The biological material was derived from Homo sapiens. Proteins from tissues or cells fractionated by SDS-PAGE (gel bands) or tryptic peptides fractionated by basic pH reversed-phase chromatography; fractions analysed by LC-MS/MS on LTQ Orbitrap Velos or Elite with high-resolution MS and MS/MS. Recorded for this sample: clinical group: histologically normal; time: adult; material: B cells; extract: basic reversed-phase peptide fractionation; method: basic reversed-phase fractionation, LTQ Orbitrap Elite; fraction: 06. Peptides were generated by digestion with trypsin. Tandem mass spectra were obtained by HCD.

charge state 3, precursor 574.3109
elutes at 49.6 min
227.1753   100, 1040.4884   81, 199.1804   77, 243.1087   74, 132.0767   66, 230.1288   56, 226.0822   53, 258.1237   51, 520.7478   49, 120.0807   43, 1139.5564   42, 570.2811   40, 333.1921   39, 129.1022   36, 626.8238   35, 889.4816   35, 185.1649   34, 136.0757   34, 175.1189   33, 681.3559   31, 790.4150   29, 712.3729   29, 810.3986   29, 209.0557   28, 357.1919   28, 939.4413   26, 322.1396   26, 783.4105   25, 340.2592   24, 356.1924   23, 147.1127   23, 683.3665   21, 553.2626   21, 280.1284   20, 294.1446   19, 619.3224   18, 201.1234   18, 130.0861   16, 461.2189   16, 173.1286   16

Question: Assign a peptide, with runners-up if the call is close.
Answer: NQLLLVTEEKENYK
Chance of being right: 0.99

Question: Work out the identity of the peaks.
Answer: 227.1753 = internal LL, 1040.4884 = y8, 199.1804 = internal LL-CO, 243.1087 = b2, 226.0822 = b2-NH3, 520.7478 = y8^2, 1139.5564 = y9, 570.2811 = y9^2, 129.1022 = y1-H2O, 626.8238 = y10^2, 136.0757 = imm. Y, 681.3559 = y5, 810.3986 = y6, 939.4413 = y7, 340.2592 = internal LLL, 356.1924 = b3, 147.1127 = y1, 683.3665 = y11^2, 553.2626 = y4, 201.1234 = internal VT, 130.0861 = y1-NH3, 461.2189 = y7-H2O^2, 173.1286 = internal VT-CO

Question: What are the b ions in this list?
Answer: b2 and b3.